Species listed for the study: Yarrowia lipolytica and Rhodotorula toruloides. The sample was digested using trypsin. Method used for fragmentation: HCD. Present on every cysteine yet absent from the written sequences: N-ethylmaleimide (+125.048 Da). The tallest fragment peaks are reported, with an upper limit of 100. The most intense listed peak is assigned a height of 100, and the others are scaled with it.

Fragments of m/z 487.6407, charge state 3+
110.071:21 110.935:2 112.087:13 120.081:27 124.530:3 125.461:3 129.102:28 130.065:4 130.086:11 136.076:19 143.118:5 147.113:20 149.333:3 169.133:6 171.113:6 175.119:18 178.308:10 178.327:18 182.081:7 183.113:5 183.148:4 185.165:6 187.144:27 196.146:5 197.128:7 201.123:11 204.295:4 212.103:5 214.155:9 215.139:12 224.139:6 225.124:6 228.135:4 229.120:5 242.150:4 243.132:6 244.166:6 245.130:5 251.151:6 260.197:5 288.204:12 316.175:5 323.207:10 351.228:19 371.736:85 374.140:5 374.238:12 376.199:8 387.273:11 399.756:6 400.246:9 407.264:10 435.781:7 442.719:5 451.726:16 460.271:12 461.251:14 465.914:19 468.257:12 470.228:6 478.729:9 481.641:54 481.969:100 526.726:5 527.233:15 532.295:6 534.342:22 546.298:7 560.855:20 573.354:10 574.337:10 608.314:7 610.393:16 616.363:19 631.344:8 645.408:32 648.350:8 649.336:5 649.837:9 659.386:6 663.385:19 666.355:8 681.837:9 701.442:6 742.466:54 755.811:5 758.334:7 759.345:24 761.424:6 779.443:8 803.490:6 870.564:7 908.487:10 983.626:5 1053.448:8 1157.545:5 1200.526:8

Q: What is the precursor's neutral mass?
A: Taking the proton mass 1.00728 off the m/z and then multiplying by 3 gives 1459.900 Da.

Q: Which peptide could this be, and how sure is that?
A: QIVHLKPPFLLR
Conf.: very high
Close rivals: -

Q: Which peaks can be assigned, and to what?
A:
Imm-H 110.071
Imm-R-17 112.087
Imm-F 120.081
y1 175.119
a2 214.155
b2-18 224.139
b2-17 225.124
b2 242.150
int. PF 245.130
int. HL 251.151
y2 288.204
y5^2 323.207
b6-18^2 351.228
y6^2 371.736
y9^3 374.238
b7-18^2 399.756
b7-17^2 400.246
y10^3 407.264
y7^2 435.781
b4-18 460.271
b4-17 461.251
precursor-18^3 481.641
precursor-17^3 481.969
y9^2 560.855
b5-18 573.354
b5-17 574.337
y10^2 610.393
y5 645.408
b6-18 701.442
y6 742.466
y7 870.564
y8 983.626